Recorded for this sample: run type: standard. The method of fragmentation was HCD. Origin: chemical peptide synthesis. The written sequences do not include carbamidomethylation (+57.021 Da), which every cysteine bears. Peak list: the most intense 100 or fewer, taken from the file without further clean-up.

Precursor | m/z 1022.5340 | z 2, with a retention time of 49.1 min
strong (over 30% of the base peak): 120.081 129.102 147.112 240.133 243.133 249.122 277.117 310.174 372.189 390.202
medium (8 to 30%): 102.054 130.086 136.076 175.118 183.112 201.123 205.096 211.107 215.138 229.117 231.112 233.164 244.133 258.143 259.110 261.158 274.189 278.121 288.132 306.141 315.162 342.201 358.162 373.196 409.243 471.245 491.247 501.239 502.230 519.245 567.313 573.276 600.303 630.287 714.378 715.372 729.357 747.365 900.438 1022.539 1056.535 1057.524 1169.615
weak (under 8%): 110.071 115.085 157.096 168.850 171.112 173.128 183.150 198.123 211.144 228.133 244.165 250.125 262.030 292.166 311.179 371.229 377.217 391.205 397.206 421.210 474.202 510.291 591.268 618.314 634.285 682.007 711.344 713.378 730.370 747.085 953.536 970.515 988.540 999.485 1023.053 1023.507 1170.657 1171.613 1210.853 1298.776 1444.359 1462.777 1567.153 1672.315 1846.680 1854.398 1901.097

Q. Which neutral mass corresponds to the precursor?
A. With 1.00728 as the proton mass, (m/z − 1.00728) × 2 = 2043.053 Da.

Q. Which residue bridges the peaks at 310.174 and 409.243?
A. The peaks are 99.069 apart, matching valine (V) with residue mass 99.068.

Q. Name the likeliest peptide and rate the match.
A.
* EFLEVEKIGVGEFGTVYK, probability 0.99

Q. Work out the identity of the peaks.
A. {"102.05": "a1", "120.08": "imm. F", "129.10": "y1-H2O", "130.09": "y1-NH3", "136.08": "imm. Y", "147.11": "y1", "157.10": "internal GV", "171.11": "internal IG", "173.13": "internal TV-CO", "183.11": "internal TV-H2O", "201.12": "internal TV", "205.10": "internal FG", "211.11": "internal EV-H2O", "215.14": "internal LE-CO", "229.12": "internal EV", "233.16": "internal FL-CO", "240.13": "internal EK-H2O", "243.13": "internal LE", "249.12": "a2", "250.13": "a2 13C", "258.14": "internal EK", "259.11": "b2-H2O", "261.16": "internal FL", "277.12": "b2", "278.12": "b2 13C", "292.17": "y2-H2O", "310.17": "y2", "311.18": "y2 13C", "342.20": "internal LEV", "358.16": "internal EVE", "371.23": "internal EKI", "372.19": "b3-H2O", "373.20": "b3-H2O 13C", "390.20": "b3", "391.21": "b3 13C", "409.24": "y3", "421.21": "internal GTVY", "471.25": "internal LEVE", "491.25": "a4", "501.24": "b4-H2O", "510.29": "y4", "519.25": "b4", "567.31": "y5", "600.30": "b5-H2O", "618.31": "b5", "714.38": "y6", "730.37": "b13-H2O^2", "900.44": "y8", "970.52": "b8-H2O", "988.54": "b8", "1022.54": "prec^2", "1056.54": "y10", "1169.62": "y11"}